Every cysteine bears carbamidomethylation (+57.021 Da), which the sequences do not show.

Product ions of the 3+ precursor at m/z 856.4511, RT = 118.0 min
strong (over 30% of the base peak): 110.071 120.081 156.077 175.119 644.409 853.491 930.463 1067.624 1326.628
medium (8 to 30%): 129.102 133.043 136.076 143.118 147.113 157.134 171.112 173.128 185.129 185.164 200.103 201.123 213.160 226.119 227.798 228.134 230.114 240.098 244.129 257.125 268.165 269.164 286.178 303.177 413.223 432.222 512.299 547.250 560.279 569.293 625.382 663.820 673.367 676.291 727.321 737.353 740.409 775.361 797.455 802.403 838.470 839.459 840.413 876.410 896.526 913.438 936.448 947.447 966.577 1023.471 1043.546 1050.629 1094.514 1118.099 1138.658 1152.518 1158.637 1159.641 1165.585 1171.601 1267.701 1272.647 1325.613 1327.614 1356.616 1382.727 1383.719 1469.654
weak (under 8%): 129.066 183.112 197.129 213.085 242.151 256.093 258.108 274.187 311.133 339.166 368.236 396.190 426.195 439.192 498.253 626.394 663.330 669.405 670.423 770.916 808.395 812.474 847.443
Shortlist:
1. VLVTQQQVAQAETQLQELQEQR (0.99)
Modified residues: none | Chemical formula: C108H183N33O39 | Theoretical neutral mass: 2566.3351 Da | Mass error: -1.4 ppm | Matched intensity: 17% | Source protein: E3 ubiquitin-protein ligase TRIM65 (Trim65, Q8BFW4) | Measured neutral mass: 2566.331 Da | Order not shown by the fragments: V1-L2, V3-Q6, A9-E12
Assigned peaks: {"175.119": "y(1)", "303.177": "y(2)", "432.222": "y(3)", "560.279": "y(4)", "673.367": "y(5)", "802.403": "y(6)", "930.463": "y(7)", "1043.546": "y(8)", "1171.601": "y(9)", "1272.647": "y(10)", "213.160": "b(2)", "669.405": "b(6)", "797.455": "b(7)", "896.526": "b(8)", "913.438": "y(7)-NH3", "185.164": "a(2)"}
Likely also present: SGVGSCAFATVEDYLH [z=2] - y(1) 156.077, b(3) 244.129, y(4) 547.250, y(5) 676.291, y(6) 775.361, y(7) 876.410, y(8) 947.447, y(9) 1094.514

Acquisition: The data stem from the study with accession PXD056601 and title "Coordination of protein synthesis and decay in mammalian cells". The biological material was derived from Mus musculus. Enzyme used for proteolysis: trypsin. These are HCD spectra acquired on Orbitrap Exploris 480.